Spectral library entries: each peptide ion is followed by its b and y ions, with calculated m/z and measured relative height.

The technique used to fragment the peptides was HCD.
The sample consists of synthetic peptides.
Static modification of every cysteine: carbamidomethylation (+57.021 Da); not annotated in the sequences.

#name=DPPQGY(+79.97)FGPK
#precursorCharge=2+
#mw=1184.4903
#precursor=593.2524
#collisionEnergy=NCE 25
idx mass/charge RA Ion
1 147.113 10 y(1)
2 213.087 270 b(2)
3 244.166 30 y(2)
4 301.187 20 y(3)
5 310.140 50 b(3)
6 438.198 60 b(4)
7 448.255 30 y(4)
8 487.213 999 y(8)^2
9 535.739 629 y(9)^2
10 691.285 20 y(5)
11 738.249 10 b(6)
12 748.307 220 y(6)
13 876.365 60 y(7)
14 942.339 20 b(8)
15 973.418 839 y(8)
$$$$

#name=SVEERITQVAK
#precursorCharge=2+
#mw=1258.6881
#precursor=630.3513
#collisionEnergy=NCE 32
idx mass/charge RA Ion
1 147.113 539 y(1)
2 187.108 290 b(2)
3 218.150 729 y(2)
4 316.150 50 b(3)
5 317.218 180 y(3)
6 408.217 20 b(7)^2
7 445.277 50 y(4)
8 472.246 190 b(8)^2
9 472.780 210 y(8)^2
10 521.780 80 b(9)^2
11 537.301 90 y(9)^2
12 546.325 90 y(5)
13 557.299 20 b(10)^2
14 586.835 50 y(10)^2
15 601.294 120 b(5)
16 659.409 40 y(6)
17 714.378 110 b(6)
18 815.426 220 b(7)
19 943.484 999 b(8)
20 1042.553 649 b(9)
21 1073.595 240 y(9)
22 1113.590 539 b(10)
$$$$

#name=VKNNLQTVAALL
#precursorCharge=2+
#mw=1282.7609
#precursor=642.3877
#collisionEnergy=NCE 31
idx mass/charge RA Ion
1 132.102 260 y(1)
2 228.171 80 b(2)
3 245.186 979 y(2)
4 316.223 80 y(3)
5 342.214 20 b(3)
6 387.260 50 y(4)
7 399.727 120 b(7)^2
8 449.261 270 b(8)^2
9 484.780 410 b(9)^2
10 486.329 20 y(5)
11 520.298 190 b(10)^2
12 569.341 120 b(5)
13 576.840 30 b(11)^2
14 587.376 10 y(6)
15 697.399 160 b(6)
16 715.435 10 y(7)
17 798.447 210 b(7)
18 897.515 210 b(8)
19 968.552 290 b(9)
20 1039.589 999 b(10)
21 1152.674 100 b(11)
$$$$

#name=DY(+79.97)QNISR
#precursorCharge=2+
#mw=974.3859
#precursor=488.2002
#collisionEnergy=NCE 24
idx mass/charge RA Ion
1 175.119 170 y(1)
2 262.151 999 y(2)
3 309.172 30 y(5)^2
4 359.064 599 b(2)
5 375.235 280 y(3)
6 430.687 40 y(6)^2
7 487.122 250 b(3)
8 489.278 689 y(4)
9 601.165 240 b(4)
10 617.337 759 y(5)
11 714.249 200 b(5)
12 801.281 20 b(6)
13 860.366 30 y(6)
$$$$

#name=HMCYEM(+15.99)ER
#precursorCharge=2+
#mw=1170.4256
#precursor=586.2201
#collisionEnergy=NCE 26
idx mass/charge RA Ion
1 175.119 80 y(1)
2 269.107 739 b(2)
3 304.162 10 y(2)
4 429.137 60 b(3)
5 451.197 60 y(3)
6 517.691 90 y(7)^2
7 580.240 50 y(4)
8 592.201 40 b(4)
9 721.243 50 b(5)
10 743.303 170 y(5)
11 868.279 10 b(6)
12 903.333 999 y(6)
13 997.321 40 b(7)
14 1034.374 509 y(7)
$$$$

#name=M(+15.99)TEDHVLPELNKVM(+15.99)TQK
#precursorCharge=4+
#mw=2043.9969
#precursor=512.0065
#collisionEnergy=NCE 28
idx mass/charge RA Ion
1 147.113 50 y(1)
2 249.090 20 b(2)
3 315.613 50 b(5)^2
4 365.147 80 b(6)^2
5 376.219 30 y(3)
6 401.885 360 y(10)^3
7 421.689 30 b(7)^2
8 432.734 50 y(7)^2
9 439.580 20 y(11)^3
10 489.276 120 y(8)^2
11 493.160 20 b(4)
12 508.257 60 b(13)^3
13 518.289 30 y(13)^3
14 523.254 50 y(4)
15 553.797 90 y(9)^2
16 556.631 40 y(14)^3
17 599.645 110 y(15)^3
18 602.324 999 y(10)^2
19 622.323 90 y(5)
20 630.219 110 b(5)
21 633.328 170 y(16)^3
22 658.866 160 y(11)^2
23 708.400 30 y(12)^2
24 729.287 100 b(6)
25 750.418 30 y(6)
26 842.371 50 b(7)
27 864.461 40 y(7)
28 977.545 30 y(8)
$$$$

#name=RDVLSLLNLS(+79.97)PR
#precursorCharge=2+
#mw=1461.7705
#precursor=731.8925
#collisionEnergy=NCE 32
idx mass/charge RA Ion
1 175.119 200 y(1)
2 272.135 90 b(2)
3 272.172 999 y(2)
4 371.204 30 b(3)
5 439.170 30 y(3)
6 484.288 40 b(4)
7 596.310 50 b(10)^2
8 684.404 40 b(6)
9 797.488 120 b(7)
10 911.531 80 b(8)
11 1024.615 50 b(9)
$$$$

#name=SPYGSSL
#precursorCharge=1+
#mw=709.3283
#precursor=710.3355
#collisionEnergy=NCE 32
idx mass/charge RA Ion
1 185.092 999 b(2)
2 219.134 200 y(2)
3 306.166 70 y(3)
4 348.155 619 b(3)
5 405.177 929 b(4)
6 492.209 500 b(5)
7 526.251 120 y(5)
8 579.241 130 b(6)
9 623.304 509 y(6)
$$$$

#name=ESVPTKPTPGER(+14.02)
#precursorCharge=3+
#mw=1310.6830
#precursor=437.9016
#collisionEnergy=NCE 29
idx mass/charge RA Ion
1 189.135 50 y(1)
2 217.082 80 b(2)
3 236.629 180 y(4)^2
4 318.177 80 y(2)
5 335.680 40 y(6)^2
6 375.199 110 y(3)
7 399.727 230 y(7)^2
8 450.251 60 y(8)^2
9 472.251 410 y(4)
10 498.777 709 y(9)^2
11 548.311 60 y(10)^2
12 573.299 50 y(5)
13 591.828 20 y(11)^2
14 670.352 999 y(6)
15 798.447 80 y(7)
16 899.495 50 y(8)
$$$$

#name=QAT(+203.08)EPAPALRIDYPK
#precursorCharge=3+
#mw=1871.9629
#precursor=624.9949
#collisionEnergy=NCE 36
idx mass/charge RA Ion
1 147.113 150 y(1)
2 200.103 330 b(2)
3 244.166 659 y(2)
4 407.229 370 y(3)
5 522.256 20 y(4)
6 536.811 519 y(9)^2
7 572.330 120 y(10)^2
8 620.856 619 y(11)^2
9 635.340 30 y(5)
10 676.364 70 b(11)^2
11 685.377 30 y(12)^2
12 791.441 50 y(6)
13 904.525 50 y(7)
14 975.562 50 y(8)
15 1072.615 649 y(9)
16 1143.652 120 y(10)
17 1240.705 999 y(11)
18 1351.722 10 b(11)
19 1369.747 80 y(12)
$$$$